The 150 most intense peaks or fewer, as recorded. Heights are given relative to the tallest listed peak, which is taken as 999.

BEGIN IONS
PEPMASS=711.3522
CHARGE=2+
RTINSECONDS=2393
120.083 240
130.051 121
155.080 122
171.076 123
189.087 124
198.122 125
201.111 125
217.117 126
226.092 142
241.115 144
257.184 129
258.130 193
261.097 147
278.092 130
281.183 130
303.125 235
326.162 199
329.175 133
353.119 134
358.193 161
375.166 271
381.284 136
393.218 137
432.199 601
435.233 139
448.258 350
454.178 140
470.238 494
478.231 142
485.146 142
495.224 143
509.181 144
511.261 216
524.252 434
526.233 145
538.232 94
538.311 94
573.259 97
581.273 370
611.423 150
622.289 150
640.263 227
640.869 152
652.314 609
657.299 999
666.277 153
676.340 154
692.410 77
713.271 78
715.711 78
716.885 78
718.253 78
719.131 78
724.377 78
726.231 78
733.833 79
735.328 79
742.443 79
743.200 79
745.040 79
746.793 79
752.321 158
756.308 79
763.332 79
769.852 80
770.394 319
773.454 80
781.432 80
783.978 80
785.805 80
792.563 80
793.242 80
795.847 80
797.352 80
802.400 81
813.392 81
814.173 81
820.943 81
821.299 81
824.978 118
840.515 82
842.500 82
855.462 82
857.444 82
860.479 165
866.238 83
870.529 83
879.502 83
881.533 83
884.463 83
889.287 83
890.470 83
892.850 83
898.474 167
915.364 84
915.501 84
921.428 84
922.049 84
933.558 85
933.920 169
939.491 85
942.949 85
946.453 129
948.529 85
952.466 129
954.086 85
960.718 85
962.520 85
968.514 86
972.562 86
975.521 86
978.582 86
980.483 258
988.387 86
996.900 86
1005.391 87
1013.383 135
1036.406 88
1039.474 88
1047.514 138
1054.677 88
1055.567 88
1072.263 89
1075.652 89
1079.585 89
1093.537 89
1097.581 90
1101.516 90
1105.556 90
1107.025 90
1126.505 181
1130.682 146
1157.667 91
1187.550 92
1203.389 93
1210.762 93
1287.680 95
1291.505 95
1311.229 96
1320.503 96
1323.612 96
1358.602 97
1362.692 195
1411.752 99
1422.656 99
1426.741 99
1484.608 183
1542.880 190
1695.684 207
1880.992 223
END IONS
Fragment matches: {"130.05": "y1-NH3+", "155.08": "a2+", "375.17": "y3+", "393.22": "b4+", "432.20": "y4+", "470.24": "int. PMGAL", "524.25": "b5+", "581.27": "b6+", "640.26": "y6-NH3+", "652.31": "b7+", "657.30": "y6+", "770.39": "y7+", "1047.51": "b11+"}
Top hit: [Gln->pyro-Glu]-QALPMGALPQGPMQ
Confidence: 99%
Modified residues: cyclisation to pyroglutamate on the N-terminus | Chemical formula: C62H100N16O18S2 | Matched intensity: 24% | Bond coverage: 7 of 13 | Protein match: HLA class II histocompatibility antigen gamma chain (CD74, P04233) | Protein positions: 116-129 | Neutral mass: 1420.690 Da

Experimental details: The biological source of the sample is Homo sapiens. HLA-DQ-bound peptides were purified with an HLA-DQ-specific antibody from 16 HLA-homozygous B lymphoblastoid cell lines covering 14 frequent HLA-DQ molecules. The data were used to train and evaluate a peptide presentation predictor and to test whether trans-only HLA-DQ alpha/beta variants contribute to the HLA-DQ immunopeptidome. Each cell line's eluate was fractionated by reversed-phase HPLC, and each fraction was run separately. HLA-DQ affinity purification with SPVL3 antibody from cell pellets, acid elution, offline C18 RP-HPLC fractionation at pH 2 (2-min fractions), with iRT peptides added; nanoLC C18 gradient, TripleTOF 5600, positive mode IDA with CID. Sample details: run type: fraction series; strain: IHW09043; material: HLA-homozygous B lymphoblastoid cells; medium: RPMI with 15% fetal bovine serum and sodium pyruvate; extract: HLA-DQ-bound peptides (SPVL3 antibody affinity eluate); fraction: RP-HPLC fraction 22. No protease was used to prepare these peptides. Mass spectrometer used: TripleTOF 5600.